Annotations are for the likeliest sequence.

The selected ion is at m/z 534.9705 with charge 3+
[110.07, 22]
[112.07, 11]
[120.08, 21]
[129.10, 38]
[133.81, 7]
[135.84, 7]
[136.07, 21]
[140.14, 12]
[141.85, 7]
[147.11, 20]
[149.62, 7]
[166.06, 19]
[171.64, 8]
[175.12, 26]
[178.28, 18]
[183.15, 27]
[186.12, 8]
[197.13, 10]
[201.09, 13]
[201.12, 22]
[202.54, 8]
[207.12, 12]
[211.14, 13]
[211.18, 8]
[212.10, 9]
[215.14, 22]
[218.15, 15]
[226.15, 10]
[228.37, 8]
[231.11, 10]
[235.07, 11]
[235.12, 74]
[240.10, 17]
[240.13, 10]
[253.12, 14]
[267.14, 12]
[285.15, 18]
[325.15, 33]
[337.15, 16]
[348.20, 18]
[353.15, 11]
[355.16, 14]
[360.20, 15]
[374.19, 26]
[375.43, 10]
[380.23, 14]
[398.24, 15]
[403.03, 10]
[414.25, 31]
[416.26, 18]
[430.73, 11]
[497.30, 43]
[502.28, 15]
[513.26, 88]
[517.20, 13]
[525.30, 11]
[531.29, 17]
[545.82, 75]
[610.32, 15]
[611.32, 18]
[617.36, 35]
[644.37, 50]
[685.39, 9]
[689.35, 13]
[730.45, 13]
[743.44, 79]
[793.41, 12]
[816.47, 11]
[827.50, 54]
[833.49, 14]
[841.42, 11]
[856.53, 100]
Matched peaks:
y1 +R 175.12
y3 +QL 416.26
y4 +D 531.29
y5 +L 644.37
y6 +V 743.44
y7 +L 856.53
y8 2+ +H 497.30
y9 2+ +P 545.82
b3 +[Formyl]-AGK 285.15
b4 +L 398.24
b5 +D 513.26
b6 +P 610.32
b7 2+ +H 374.19
b8 2+ +L 430.73
b3-H2O 267.14
b4-H2O 380.23
GK internal 186.12
PH-CO internal 207.12
PH internal 235.12
PHL internal 348.20
imm. H 110.07
Likeliest peptide: [Formyl]-AGKLDPHLVLDQLR, probability 0.80

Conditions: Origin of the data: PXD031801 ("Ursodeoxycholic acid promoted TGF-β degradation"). Sample organism: Mus musculus. Proteolytic enzyme: trypsin. Instrument = Orbitrap Fusion Lumos; fragmentation = HCD.